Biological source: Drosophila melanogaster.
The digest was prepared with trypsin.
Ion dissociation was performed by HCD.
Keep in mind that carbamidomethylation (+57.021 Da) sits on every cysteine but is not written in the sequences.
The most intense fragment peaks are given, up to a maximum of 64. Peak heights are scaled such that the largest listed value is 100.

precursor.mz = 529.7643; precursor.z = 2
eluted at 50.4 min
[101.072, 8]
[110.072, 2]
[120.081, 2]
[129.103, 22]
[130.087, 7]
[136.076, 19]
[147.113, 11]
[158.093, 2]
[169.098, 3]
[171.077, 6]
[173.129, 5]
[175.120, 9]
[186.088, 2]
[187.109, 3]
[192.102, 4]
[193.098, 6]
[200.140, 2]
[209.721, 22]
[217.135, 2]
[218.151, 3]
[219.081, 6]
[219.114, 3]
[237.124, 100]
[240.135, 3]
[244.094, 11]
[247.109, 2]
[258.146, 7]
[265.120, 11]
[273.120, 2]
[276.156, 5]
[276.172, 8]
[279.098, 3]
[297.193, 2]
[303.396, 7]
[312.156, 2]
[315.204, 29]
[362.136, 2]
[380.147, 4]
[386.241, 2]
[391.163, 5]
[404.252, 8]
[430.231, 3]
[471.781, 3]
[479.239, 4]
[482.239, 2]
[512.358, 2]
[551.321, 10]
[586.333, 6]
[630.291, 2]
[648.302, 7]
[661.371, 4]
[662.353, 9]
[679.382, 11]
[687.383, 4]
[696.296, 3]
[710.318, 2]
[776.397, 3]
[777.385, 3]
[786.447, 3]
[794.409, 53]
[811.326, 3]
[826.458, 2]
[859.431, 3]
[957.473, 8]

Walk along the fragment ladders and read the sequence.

With m/z 529.7643 and charge 2+, the precursor has a neutral mass of 1057.514 Da.

With water plus a proton (19.018) as the starting point, the y ladder from the C-terminus reads:
y1 147.113: +128.095 = K
y2 276.156: +129.043 = E
y3 404.252: +128.096 = K
y4 551.321: +147.069 = F
y5 679.382: +128.061 = Q
y6 794.409: +115.027 = D
y7 957.473: +163.064 = Y
How far from the last y ion to MH+? 101.05 = T

The b-ion series, read from the N-terminus, with a start of 1.007 (one proton):
b2 265.120: +264.113 = a gap that fits T + Y (order open)
b3 380.147: +115.027 = D

The matching peptide is TYDQFKEK; 1057.508 Da is its calculated mass.

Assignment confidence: 99%
Labelled peaks: imm(Q) = 101.072; imm(F) = 120.081; y1-H2O = 129.103; y1-NH3 = 130.087; imm(Y) = 136.076; y1 = 147.113; a2 = 237.124; int. DQ = 244.094; b2-H2O = 247.109; y2-H2O = 258.146; b2 = 265.120; y2 = 276.156; int. FK = 276.172; int. YD = 279.098; b3-H2O = 362.136; b3 = 380.147; y3-H2O = 386.241; int. DQF = 391.163; y3 = 404.252; y7++ = 479.239; y4 = 551.321; y5-H2O = 661.371; y5-NH3 = 662.353; y5 = 679.382; y6-H2O = 776.397; y6-NH3 = 777.385; y6 = 794.409; y7 = 957.473